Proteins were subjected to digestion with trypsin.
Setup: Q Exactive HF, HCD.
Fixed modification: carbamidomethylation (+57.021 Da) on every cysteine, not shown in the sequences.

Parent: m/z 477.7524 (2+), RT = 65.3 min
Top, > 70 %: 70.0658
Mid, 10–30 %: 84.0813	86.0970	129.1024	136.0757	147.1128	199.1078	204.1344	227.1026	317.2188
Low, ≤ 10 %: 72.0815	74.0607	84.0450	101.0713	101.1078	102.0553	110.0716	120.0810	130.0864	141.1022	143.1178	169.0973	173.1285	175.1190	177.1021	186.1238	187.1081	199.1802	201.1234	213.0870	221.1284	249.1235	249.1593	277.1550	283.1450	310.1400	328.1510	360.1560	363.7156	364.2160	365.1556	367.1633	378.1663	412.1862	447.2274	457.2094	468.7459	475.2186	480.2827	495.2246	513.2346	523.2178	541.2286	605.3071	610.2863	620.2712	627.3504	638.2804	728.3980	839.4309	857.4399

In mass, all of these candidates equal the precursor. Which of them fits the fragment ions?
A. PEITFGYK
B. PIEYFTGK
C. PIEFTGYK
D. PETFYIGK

Answer D: PETFYIGK.

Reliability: 99%
Annotated peaks: Imm-P at 70.0658 | Imm-L/I at 86.0970 | a2+ at 199.1078 | y2+ at 204.1344 | y1-H2O+ at 129.1024 | b2+ at 227.1026 | Imm-K-NH3 at 84.0813 | y1+ at 147.1128 | y3+ at 317.2188 | Imm-Y at 136.0757 | y6+ at 728.3980 | int. TFY at 412.1862 | Imm-F at 120.0810 | int. TF at 249.1235 | y1-NH3+ at 130.0864 | b3+ at 328.1510 | y4+ at 480.2827 | y2-H2O+ at 186.1238 | y7+ at 857.4399 | int. ETF at 378.1663 | a5+ at 610.2863 | b3-H2O+ at 310.1400 | int. ETF-H2O at 360.1560 | b4+ at 475.2186 | y5+ at 627.3504 | Imm-T at 74.0607 | precursor-H2O++ at 468.7459 | int. ETFY at 541.2286 | Imm-E-H2O at 84.0450 | b5+ at 638.2804 | Imm-E at 102.0553 | int. TF-CO at 221.1284 | int. YI-CO at 249.1593 | b4-H2O+ at 457.2094 | b5-H2O+ at 620.2712 | y2-NH3+ at 187.1081 | y7-H2O+ at 839.4309 | a4+ at 447.2274 | Imm-K at 101.1078 | int. YI at 277.1550